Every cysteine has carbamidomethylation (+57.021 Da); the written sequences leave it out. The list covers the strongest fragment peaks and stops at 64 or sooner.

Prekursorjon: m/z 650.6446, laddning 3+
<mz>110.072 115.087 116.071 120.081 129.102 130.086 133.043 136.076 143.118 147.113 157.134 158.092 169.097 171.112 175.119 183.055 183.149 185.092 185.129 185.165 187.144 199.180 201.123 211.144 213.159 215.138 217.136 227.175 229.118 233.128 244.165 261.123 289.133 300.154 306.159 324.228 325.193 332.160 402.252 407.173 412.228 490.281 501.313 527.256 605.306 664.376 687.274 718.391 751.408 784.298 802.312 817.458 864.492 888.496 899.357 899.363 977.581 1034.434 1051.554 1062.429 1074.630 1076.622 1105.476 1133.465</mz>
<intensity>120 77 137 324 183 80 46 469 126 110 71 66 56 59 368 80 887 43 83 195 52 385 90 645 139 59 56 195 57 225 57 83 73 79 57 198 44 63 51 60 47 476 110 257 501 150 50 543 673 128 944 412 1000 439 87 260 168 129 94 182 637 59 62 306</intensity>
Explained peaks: y1 +R 175.119, y2 +M 306.159, y4 +AL 490.281, y5 +D 605.306, y6 +I 718.391, y7 +V 817.458, y8 +A 888.496, y9 +Y 1051.554, b4 412.228, b5 +N[+0.9840] 527.256, b7 +CD 802.312, b8 +P 899.363, b9 +Y 1062.429, b10 +A 1133.465, y1-17 158.092, y2-17 289.133, b7-18 784.298, a9 1034.434, a10 1105.476, AV-28 internal 143.118, AL-28 internal 157.134, PA internal 169.097, AV internal 171.112, AL internal 185.129, VI-28 internal 185.165, ID-28 internal 201.123, VI internal 213.159, ID internal 229.118, PY-28 internal 233.128, PY internal 261.123, IDA internal 300.154, PYA internal 332.160, imm C(cam) 133.043, imm Y 136.076
Possible sequences:
1. RPASN[+0.9840]CDPYAVIDALMR - secure
Modified residues: deamidation on N5 | Theoretical neutral mass: 1948.9135 Da | Mass error: -0.8 ppm | Share of listed intensity explained: 51% | Cleavages seen: 11 of 16 | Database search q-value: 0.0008 | Precursor neutral mass: 1948.912 Da

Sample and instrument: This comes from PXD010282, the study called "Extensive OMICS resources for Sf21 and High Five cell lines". Species listed for the study: Spodoptera frugiperda and Trichoplusia ni. Peptides were produced with trypsin as the protease. These are deconvoluted peaks, so an ion of higher charge, the precursor included, can appear at its 1+ m/z.